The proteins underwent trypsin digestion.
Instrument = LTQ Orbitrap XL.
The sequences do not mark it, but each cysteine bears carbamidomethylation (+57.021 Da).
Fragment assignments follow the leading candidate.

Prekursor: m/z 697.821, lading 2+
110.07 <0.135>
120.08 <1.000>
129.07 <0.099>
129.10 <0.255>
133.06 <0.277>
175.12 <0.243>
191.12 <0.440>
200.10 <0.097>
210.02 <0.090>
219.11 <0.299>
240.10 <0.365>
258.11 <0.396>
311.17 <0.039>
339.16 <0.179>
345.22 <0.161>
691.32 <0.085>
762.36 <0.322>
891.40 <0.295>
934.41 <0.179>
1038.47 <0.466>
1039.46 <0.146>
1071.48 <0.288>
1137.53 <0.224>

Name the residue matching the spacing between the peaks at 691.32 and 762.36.
Gap: 71.04 | Match: alanine (A) | Residue mass: 71.04

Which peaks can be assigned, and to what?
175.12 y1 +R, 345.22 y3 +GL, 691.32 y6 +CAD, 762.36 y7 +A, 891.40 y8 +E, 1038.47 y9 +F, 1137.53 y10 +V, 258.11 b2 +EQ, 240.10 b2-H2O, 339.16 b3-H2O, 120.08 imm. F

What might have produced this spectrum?
* EQVFEACADGLR (near certain)